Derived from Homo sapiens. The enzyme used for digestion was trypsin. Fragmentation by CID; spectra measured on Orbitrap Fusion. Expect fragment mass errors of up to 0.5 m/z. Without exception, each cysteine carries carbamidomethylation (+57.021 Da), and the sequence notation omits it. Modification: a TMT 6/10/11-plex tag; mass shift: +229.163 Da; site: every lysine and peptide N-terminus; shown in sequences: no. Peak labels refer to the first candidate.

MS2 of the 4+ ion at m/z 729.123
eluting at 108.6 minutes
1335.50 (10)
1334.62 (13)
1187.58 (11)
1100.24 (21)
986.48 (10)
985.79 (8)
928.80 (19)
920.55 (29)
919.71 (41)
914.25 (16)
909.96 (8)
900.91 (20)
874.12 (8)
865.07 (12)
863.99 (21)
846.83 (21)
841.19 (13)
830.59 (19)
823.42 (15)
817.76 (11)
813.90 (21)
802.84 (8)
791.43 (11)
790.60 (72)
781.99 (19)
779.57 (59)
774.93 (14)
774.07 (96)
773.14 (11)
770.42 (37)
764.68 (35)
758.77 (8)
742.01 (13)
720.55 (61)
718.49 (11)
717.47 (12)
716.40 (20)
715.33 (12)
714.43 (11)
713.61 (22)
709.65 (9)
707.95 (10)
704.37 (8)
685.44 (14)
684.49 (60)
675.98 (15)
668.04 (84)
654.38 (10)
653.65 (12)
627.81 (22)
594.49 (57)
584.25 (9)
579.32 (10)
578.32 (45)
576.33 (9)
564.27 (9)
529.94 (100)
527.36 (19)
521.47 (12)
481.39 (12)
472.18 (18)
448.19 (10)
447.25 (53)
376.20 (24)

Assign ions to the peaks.
* 376.20 = y1 +K
* 447.25 = y2 +A
* 584.25 = y8²⁺
* 627.81 = y9²⁺ +S
* 684.49 = y10²⁺ +L
* 742.01 = y11²⁺ +D
* 790.60 = y12²⁺ +P
* 863.99 = y13²⁺ +F
* 928.80 = y14²⁺ +E
* 985.79 = y15²⁺ +D
* 529.94 = b7²⁺
* 1187.58 = b8 +E
* 1334.62 = b9 +F
* 668.04 = b9²⁺
* 716.40 = b10²⁺ +P
* 774.07 = b11²⁺ +D
* 830.59 = b12²⁺ +L
* 874.12 = b13²⁺ +S
* 909.96 = b14²⁺ +A
* 481.39 = b2-H2O
* 576.33 = y3-H2O or y13³⁺
* 594.49 = y3 or b8²⁺
* 448.19 = y2 iso1
* 1335.50 = b9 iso1

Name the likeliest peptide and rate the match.
LRFPAEDEFPDLSAHNNHM[Oxidation]AK (prob. 0.85) or LRFPAEDEFPDLSAH[Oxidation]NNHMAK (prob. 0.10)
These differ only in where the modification sits.

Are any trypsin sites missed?
The number of missed sites is 1: after R2.

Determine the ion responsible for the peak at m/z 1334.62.
The signal at m/z 1334.62 corresponds to b9, namely the first 9 residues (LRFPAEDEF), charge 1+.